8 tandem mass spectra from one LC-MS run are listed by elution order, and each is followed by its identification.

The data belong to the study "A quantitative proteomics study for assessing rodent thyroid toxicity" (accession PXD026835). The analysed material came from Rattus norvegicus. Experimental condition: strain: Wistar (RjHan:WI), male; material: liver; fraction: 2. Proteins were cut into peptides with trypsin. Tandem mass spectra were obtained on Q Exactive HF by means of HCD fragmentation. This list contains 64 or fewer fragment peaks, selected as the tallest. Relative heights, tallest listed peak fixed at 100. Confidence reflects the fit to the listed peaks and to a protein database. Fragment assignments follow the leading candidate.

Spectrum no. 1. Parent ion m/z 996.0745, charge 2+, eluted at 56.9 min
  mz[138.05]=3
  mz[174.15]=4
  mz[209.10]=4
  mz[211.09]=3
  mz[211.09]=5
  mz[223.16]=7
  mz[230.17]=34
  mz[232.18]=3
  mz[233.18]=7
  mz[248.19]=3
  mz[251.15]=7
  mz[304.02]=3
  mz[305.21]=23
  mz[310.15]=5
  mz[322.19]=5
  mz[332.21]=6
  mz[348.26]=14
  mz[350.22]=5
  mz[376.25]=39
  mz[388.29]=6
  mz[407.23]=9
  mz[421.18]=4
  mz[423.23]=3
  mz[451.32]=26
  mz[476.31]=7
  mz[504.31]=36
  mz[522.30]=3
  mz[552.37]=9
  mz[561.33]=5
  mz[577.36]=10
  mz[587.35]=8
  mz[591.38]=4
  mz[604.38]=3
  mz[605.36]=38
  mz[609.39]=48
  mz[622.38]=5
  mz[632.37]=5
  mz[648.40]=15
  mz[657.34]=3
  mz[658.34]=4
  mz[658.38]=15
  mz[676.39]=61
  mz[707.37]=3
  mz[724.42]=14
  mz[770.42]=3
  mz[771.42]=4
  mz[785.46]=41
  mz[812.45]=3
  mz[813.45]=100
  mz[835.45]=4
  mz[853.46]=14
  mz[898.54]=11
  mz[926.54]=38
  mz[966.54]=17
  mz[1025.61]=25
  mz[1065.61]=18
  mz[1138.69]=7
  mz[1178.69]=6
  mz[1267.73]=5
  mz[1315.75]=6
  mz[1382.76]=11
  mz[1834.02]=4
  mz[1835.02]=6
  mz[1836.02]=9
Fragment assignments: 451.32 [y1 +K(+304.21)] | 552.37 [y2 +T] | 609.39 [y3 +G] | 724.42 [y4 +D] | 853.46 [y5 +E] | 966.54 [y6 +L] | 1065.61 [y7 +V] | 1178.69 [y8 +I] | 1315.75 [y9 +H] | 658.38 [y9^2] | 376.25 [b1 +(+304.21)-A] | 504.31 [b2 +Q] | 605.36 [b3 +T] | 676.39 [b4 +A] | 813.45 [b5 +H] | 926.54 [b6 +I] | 1025.61 [b7 +V] | 1138.69 [b8 +L] | 1267.73 [b9 +E] | 1382.76 [b10 +D] | 591.38 [y3-18] | 835.45 [y5-18] | 587.35 [b3-18] | 561.33 [b8-17^2] | 348.26 [a1] | 476.31 [a2] | 577.36 [a3] | 648.40 [a4] | 785.46 [a5] | 898.54 [a6] | 209.10 [internal AH] | 223.16 [internal HI-28] | 251.15 [internal HI] | 310.15 [internal TAH] | 322.19 [internal AHI] | 350.22 [internal HIV] | 423.23 [internal TAHI] | 305.21 [whole tag]
Likeliest peptide: (+304.21)-AQTAHIVLEDGTK(+304.21)
Certainty: secure
Alternatives: none
Molecular formula: C75[13C]14H149N19[15N]4O27
Calculated mass: 1990.1344 Da
Error: +0.0 ppm

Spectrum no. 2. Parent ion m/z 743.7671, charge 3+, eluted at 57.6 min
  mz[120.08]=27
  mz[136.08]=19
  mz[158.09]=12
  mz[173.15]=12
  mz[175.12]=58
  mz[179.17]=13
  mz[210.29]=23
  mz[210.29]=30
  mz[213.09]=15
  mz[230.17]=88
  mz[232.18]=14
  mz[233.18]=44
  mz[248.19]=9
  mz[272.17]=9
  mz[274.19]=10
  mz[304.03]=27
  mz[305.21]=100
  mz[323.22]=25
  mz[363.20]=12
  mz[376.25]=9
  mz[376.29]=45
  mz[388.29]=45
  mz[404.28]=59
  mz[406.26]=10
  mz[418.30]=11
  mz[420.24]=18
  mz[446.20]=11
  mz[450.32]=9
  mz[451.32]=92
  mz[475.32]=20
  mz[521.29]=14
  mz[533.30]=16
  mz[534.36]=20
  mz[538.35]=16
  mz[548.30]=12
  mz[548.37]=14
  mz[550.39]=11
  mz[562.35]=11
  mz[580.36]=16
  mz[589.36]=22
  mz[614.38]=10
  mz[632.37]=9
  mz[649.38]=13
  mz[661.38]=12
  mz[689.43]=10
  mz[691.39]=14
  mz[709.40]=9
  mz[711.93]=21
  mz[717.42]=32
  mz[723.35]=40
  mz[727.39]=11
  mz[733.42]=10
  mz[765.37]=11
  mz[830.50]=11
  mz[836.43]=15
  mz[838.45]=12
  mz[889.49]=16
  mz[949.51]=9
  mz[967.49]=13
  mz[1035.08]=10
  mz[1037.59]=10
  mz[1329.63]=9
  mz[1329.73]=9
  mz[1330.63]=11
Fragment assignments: 451.32 [y1 +K(+304.21)] | 580.36 [y2 +E] | 709.40 [y3 +E] | 838.45 [y4 +E] | 967.49 [y5 +E] | 404.28 [b1 +(+304.21)-V] | 475.32 [b2 +A] | 589.36 [b3 +N] | 717.42 [b4 +Q] | 830.50 [b5 +I] | 562.35 [y2-18] | 691.39 [y3-18] | 376.29 [a1] | 689.43 [a4] | 305.21 [whole tag]
Likeliest peptide: (+304.21)-VANQIK(+304.21)EEEEK(+304.21)
Certainty: secure
Alternatives: none
Molecular formula: C79[13C]21H168N18[15N]6O31
Calculated mass: 2228.2834 Da
Error: -1.8 ppm

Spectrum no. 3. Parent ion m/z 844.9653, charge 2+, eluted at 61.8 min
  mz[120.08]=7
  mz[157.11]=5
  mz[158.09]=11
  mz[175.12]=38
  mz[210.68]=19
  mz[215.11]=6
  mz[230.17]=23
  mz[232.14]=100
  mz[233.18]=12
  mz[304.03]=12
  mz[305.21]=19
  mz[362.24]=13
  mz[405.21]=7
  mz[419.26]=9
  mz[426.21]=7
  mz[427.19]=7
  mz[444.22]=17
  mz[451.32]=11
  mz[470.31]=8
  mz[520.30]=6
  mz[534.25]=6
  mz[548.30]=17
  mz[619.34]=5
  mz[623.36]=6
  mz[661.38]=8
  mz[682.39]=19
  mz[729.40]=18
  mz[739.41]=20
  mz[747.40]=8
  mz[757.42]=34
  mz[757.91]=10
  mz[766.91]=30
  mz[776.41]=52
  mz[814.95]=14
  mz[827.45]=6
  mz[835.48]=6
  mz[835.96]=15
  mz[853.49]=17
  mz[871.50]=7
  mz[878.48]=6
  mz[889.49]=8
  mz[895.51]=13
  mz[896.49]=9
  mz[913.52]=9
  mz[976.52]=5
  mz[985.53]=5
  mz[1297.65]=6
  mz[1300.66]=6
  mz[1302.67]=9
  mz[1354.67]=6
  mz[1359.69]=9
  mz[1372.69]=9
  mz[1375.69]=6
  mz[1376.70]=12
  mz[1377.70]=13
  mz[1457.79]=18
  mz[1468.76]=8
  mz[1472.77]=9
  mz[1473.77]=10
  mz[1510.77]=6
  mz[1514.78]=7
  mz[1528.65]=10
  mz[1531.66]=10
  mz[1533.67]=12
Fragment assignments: 175.12 [y1 +R] | 232.14 [y2 +G] | 444.22 [y4 +PD] | 913.52 [y8] | 362.24 [b1 +(+304.21)-G] | 419.26 [b2 +G] | 548.30 [b3 +E] | 661.38 [b4 +L] | 776.41 [b5 +D] | 889.49 [b6 +I] | 976.52 [b7 +S] | 623.36 [b9^2 +LR] | 1457.79 [b11 +PD] | 729.40 [b11^2] | 757.91 [b12^2 +G] | 157.11 [y1-18] | 158.09 [y1-17] | 215.11 [y2-17] | 426.21 [y4-18] | 427.19 [y4-17] | 895.51 [y8-18] | 896.49 [y8-17] | 520.30 [a3] | 835.96 [prec-18^2] | 470.31 [internal ISLR] | 305.21 [whole tag]
Likeliest peptide: (+304.21)-GGELDISLRPDGR
Certainty: secure
Alternatives: none
Molecular formula: C65[13C]7H122N20[15N]2O24
Calculated mass: 1687.9178 Da
Error: -1.0 ppm
Further peaks fit a co-eluting peptide: (+304.21)-GGAEQFMEETER/2 at m/z 844.40, with 405.21 [y3] | 534.25 [y4] | 619.34 [b4] | 747.40 [b5]

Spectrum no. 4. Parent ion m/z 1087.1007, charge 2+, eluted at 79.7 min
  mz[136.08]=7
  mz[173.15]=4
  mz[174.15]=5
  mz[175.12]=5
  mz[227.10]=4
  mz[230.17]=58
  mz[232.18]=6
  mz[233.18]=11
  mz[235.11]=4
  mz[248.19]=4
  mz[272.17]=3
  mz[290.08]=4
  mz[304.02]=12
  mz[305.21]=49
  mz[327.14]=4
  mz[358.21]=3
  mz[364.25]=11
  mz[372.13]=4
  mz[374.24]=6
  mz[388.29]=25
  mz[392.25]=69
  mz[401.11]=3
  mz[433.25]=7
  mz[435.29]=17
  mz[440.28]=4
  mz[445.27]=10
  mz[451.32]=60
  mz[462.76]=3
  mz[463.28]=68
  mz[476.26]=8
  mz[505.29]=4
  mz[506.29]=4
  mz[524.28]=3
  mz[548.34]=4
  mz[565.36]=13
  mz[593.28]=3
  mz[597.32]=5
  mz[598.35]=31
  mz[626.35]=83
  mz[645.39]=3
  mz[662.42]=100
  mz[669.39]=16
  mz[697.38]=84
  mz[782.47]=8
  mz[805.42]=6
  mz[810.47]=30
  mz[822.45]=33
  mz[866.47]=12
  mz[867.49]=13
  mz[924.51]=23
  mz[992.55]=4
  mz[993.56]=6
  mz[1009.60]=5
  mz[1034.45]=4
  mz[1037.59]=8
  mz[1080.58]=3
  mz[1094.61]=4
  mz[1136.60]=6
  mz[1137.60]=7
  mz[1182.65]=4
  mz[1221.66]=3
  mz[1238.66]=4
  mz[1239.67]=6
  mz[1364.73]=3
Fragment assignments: 451.32 [y1 +K(+304.21)] | 565.36 [y2 +N] | 662.42 [y3 +P] | 822.45 [y4 +C(+57.02)] | 992.55 [y6 +GI] | 1136.60 [y8 +GS] | 392.25 [b1 +(+304.21)-S] | 463.28 [b2 +A] | 626.35 [b3 +Y] | 697.38 [b4 +A] | 810.47 [b5 +L] | 867.49 [b6 +G] | 924.51 [b7 +G] | 1037.59 [b8 +L] | 1094.61 [b9 +G] | 1238.66 [b11 +SG] | 548.34 [y2-17] | 645.39 [y3-17] | 805.42 [y4-17] | 445.27 [b2-18] | 364.25 [a1] | 435.29 [a2] | 598.35 [a3] | 669.39 [a4] | 782.47 [a5] | 1009.60 [a8] | 235.11 [internal AY] | 372.13 [internal C(+57.02)PN] | 136.08 [imm(Y)] | 305.21 [whole tag] | 1137.60 [y8 13C] | 1239.67 [b11 13C]
Likeliest peptide: (+304.21)-SAYALGGLGSGIC(+57.02)PNK(+304.21)
Certainty: secure
Alternatives: none
Molecular formula: C83[13C]14H159N21[15N]4O28S
Calculated mass: 2172.1858 Da
Error: +0.5 ppm

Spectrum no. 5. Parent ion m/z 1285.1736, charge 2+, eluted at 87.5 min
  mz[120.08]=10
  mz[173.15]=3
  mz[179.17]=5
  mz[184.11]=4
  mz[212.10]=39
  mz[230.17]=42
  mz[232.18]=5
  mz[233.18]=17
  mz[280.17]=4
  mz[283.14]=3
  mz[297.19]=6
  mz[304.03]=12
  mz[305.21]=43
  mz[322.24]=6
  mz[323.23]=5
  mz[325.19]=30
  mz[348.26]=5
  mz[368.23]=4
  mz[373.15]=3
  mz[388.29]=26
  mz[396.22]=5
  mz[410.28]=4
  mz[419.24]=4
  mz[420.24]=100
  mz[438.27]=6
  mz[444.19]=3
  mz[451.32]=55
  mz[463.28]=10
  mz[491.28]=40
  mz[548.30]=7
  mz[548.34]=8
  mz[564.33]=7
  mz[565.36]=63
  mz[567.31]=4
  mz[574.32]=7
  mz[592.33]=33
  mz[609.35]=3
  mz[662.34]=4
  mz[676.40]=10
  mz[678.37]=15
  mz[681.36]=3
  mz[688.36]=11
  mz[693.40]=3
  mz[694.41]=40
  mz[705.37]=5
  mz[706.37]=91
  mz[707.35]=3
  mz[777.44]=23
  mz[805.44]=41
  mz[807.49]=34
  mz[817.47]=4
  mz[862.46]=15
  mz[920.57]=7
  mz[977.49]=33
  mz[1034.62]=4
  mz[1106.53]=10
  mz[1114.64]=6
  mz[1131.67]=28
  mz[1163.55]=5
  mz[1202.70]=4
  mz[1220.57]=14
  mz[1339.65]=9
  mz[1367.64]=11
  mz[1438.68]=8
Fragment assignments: 451.32 [y1 +K(+304.21)] | 565.36 [y2 +N] | 694.41 [y3 +E] | 807.49 [y4 +L] | 920.57 [y5 +I] | 1034.62 [y6 +N] | 1131.67 [y7 +P] | 1202.70 [y8 +A] | 420.24 [b1 +(+304.21)-D] | 491.28 [b2 +A] | 592.33 [b3 +T] | 706.37 [b4 +N] | 805.44 [b5 +V] | 862.46 [b6 +G] | 977.49 [b7 +D] | 1106.53 [b8 +E] | 1163.55 [b9 +G] | 1220.57 [b10 +G] | 1367.64 [b11 +F] | 1438.68 [b12 +A] | 548.34 [y2-17] | 676.40 [y3-18] | 1114.64 [y7-17] | 574.32 [b3-18] | 688.36 [b4-18] | 463.28 [a2] | 564.33 [a3] | 678.37 [a4] | 777.44 [a5] | 1339.65 [a11] | 184.11 [internal PN-28] | 212.10 [internal PN] | 283.14 [internal APN] | 325.19 [internal PNI] | 396.22 [internal APNI] | 438.27 [internal PNIL] | 567.31 [internal PNILE] | 681.36 [internal PNILEN] | 120.08 [imm(F)] | 305.21 [whole tag]
Likeliest peptide: (+304.21)-DATNVGDEGGFAPNILENK(+304.21)
Certainty: secure
Alternatives: none
Molecular formula: C99[13C]14H179N25[15N]4O38
Calculated mass: 2568.3317 Da
Error: +0.4 ppm

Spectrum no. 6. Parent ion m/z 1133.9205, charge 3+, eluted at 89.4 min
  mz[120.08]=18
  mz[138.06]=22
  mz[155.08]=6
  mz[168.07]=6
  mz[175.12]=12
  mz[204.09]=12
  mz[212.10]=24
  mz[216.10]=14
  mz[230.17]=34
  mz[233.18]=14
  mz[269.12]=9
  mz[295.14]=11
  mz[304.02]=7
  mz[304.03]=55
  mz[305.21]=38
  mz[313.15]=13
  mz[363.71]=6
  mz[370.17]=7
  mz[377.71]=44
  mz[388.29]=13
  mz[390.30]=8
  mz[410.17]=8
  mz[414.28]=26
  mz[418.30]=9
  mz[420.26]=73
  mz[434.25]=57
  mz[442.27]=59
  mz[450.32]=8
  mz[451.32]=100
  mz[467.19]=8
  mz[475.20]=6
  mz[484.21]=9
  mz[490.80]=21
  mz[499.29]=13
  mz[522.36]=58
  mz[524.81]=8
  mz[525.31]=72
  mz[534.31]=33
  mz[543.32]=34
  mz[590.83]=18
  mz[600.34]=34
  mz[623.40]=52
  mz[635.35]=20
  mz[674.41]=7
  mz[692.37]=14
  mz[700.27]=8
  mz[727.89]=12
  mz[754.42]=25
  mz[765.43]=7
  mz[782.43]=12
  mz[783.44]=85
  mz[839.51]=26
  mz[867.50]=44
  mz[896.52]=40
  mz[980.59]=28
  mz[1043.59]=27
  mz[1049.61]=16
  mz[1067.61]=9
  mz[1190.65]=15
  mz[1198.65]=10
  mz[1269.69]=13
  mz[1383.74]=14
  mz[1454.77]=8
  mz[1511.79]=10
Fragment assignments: 451.32 [y1 +K(+304.21)] | 522.36 [y2 +A] | 623.40 [y3 +T] | 783.44 [y4 +C(+57.02)] | 896.52 [y5 +I] | 1043.59 [y6 +F] | 1190.65 [y7 +F] | 442.27 [b1 +(+304.21)-H] | 543.32 [b2 +T] | 600.34 [b3 +G] | 754.42 [b5 +PG] | 377.71 [b5^2] | 867.50 [b6 +I] | 434.25 [b6^2] | 980.59 [b7 +L] | 490.80 [b7^2] | 1067.61 [b8 +S] | 534.31 [b8^2] | 1198.65 [b9 +M] | 1269.69 [b10 +A] | 635.35 [b10^2] | 1383.74 [b11 +N] | 692.37 [b11^2] | 1454.77 [b12 +A] | 727.89 [b12^2] | 1511.79 [b13 +G] | 765.43 [y4-18] | 525.31 [b2-18] | 1049.61 [b8-18] | 590.83 [b9-18^2] | 414.28 [a1] | 839.51 [a6] | 155.08 [internal GP] | 212.10 [internal PN] | 216.10 [internal NT] | 269.12 [internal GPN] | 295.14 [internal PNT-18] | 313.15 [internal PNT] | 370.17 [internal GPNT] | 484.21 [internal PNTNG] | 120.08 [imm(F)] | 305.21 [whole tag]
Likeliest peptide: (+304.21)-HTGPGILSMANAGPNTNGSQFFIC(+57.02)TAK(+304.21)
Certainty: secure
Alternatives: none
Molecular formula: C136[13C]14H237N37[15N]4O44S2
Calculated mass: 3398.7361 Da
Error: +1.1 ppm

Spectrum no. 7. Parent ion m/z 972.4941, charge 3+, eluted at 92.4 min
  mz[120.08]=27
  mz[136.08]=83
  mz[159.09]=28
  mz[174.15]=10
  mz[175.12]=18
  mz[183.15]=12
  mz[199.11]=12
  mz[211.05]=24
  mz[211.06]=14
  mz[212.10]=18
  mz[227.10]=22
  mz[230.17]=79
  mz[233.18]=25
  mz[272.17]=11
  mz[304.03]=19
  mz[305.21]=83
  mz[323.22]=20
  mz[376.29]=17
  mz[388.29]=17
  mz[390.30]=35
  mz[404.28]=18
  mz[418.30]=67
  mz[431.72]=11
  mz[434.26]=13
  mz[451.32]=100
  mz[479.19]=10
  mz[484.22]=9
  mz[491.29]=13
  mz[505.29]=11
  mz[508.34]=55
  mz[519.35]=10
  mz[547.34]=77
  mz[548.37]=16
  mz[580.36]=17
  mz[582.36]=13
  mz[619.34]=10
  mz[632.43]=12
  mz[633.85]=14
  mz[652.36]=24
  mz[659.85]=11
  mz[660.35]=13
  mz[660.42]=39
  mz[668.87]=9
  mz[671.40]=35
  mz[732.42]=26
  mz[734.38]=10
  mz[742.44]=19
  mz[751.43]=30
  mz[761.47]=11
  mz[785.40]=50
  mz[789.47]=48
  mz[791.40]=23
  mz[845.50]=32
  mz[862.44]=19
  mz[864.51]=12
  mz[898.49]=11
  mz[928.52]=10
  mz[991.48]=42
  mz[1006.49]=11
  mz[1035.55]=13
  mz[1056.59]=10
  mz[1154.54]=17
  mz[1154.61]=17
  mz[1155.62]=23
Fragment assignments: 451.32 [y1 +K(+304.21)] | 580.36 [y2 +E] | 491.29 [b1 +(+304.21)-W] | 734.38 [b4 +GDA] | 791.40 [b5 +G] | 862.44 [b6 +A] | 991.48 [b7 +E] | 1154.54 [b8 +Y] | 120.08 [imm(F)] | 136.08 [imm(Y)] | 159.09 [imm(W)] | 305.21 [whole tag]
Likeliest peptide: (+304.21)-WGDAGAEYVVESTGIFTTM(+15.99)EK(+304.21)
Certainty: probable
Alternatives: none
Molecular formula: C118[13C]14H201N25[15N]4O42S
Calculated mass: 2914.4556 Da
Error: +1.7 ppm

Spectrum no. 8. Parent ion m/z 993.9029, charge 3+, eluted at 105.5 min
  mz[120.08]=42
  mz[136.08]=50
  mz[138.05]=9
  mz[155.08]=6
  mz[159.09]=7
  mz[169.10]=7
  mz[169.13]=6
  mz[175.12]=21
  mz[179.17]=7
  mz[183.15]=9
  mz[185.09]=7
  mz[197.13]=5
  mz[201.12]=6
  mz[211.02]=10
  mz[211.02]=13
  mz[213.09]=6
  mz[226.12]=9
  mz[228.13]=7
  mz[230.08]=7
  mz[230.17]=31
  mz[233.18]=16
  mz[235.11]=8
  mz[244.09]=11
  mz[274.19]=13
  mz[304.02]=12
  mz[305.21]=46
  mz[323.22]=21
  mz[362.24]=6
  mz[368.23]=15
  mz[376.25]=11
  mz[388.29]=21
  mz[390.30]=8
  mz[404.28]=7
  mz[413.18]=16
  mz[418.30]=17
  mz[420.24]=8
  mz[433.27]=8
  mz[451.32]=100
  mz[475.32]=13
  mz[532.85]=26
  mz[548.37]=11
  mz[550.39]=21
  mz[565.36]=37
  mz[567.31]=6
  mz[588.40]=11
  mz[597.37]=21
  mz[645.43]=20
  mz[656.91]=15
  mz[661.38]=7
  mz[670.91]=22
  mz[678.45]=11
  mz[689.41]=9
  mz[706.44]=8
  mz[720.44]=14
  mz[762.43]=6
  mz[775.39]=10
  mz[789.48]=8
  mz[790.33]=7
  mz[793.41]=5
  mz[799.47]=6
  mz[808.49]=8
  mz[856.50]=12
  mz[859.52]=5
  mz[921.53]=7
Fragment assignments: 451.32 [y1 +K(+304.21)] | 565.36 [y2 +N] | 678.45 [y3 +I] | 921.53 [y5 +DQ] | 418.30 [b1 +(+304.21)-I] | 532.85 [b4^2 +K(+304.21)VD] | 597.37 [b5^2 +E] | 670.91 [b6^2 +F] | 720.44 [b7^2 +V] | 799.47 [b9^2 +TG] | 856.50 [b10^2 +N] | 789.48 [y4-17] | 390.30 [a1] | 120.08 [imm(F)] | 305.21 [whole tag]
Likeliest peptide: (+304.21)-IK(+304.21)VDEFVTGNLSFDQINK(+304.21)
Certainty: secure
Alternatives: none
Molecular formula: C117[13C]21H222N26[15N]6O39
Calculated mass: 2978.6899 Da
Error: -1.0 ppm